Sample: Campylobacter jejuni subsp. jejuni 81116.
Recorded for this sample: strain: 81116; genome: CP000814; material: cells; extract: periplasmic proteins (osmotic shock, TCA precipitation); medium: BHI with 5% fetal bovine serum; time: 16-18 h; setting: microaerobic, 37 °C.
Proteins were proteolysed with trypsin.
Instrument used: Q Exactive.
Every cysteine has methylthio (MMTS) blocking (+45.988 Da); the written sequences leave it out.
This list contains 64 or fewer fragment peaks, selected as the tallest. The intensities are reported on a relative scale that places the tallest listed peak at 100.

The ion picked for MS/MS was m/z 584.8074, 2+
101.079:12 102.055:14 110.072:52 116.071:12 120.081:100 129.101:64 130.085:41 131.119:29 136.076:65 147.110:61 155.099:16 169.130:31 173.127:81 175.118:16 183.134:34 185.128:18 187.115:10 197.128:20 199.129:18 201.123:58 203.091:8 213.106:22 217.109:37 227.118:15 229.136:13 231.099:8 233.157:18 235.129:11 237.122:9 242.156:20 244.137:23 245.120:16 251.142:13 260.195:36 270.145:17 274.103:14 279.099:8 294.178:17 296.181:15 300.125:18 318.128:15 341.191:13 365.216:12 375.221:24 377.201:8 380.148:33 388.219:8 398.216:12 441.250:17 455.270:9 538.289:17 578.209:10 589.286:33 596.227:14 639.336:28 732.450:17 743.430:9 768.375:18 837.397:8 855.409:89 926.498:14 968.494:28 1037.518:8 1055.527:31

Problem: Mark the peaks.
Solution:
imm(E): 102.06
y1-H2O: 129.10
y1-NH3: 130.09
imm(Y): 136.08
a2: 173.13
b2: 201.12
y2: 260.20
SET internal: 318.13
y3: 375.22
TYD internal: 380.15
y4: 538.29
y5: 639.34
y6: 768.38
y7-H2O: 837.40
y7: 855.41
y8: 968.49
y9-H2O: 1037.52
y9: 1055.53

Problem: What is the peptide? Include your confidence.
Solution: LSISETYDLK - 0.99